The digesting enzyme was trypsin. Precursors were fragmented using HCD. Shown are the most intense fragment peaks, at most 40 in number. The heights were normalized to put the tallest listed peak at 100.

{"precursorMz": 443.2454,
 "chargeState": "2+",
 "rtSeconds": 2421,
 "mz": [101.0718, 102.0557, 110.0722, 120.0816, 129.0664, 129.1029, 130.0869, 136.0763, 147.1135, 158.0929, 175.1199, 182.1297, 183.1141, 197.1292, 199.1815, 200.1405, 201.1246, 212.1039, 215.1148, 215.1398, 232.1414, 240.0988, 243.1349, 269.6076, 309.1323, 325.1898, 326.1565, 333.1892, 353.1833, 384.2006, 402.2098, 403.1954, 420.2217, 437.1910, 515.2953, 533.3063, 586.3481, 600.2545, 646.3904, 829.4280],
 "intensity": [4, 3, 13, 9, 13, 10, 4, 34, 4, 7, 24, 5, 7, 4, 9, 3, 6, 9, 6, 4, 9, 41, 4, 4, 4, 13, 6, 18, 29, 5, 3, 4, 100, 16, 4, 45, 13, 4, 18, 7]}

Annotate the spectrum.
y1+: 175.12
y2+: 232.14
y3+: 333.19
y4+: 420.22
y5+: 533.31
y6+: 646.39
b2+: 240.10
b3+: 353.18
y1-NH3+: 158.09
y2-NH3+: 215.11
y4-H2O+: 402.21
y4-NH3+: 403.20
y5-H2O+: 515.30
a2+: 212.10
a3+: 325.19
internal LS-H2O: 183.11
internal LS: 201.12
imm(Q): 101.07

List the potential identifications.
(pyro)-QQLLSTGR
Confidence: 99%
Other candidates: none close

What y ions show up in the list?
y1, y2, y3, y4, y5 and y6.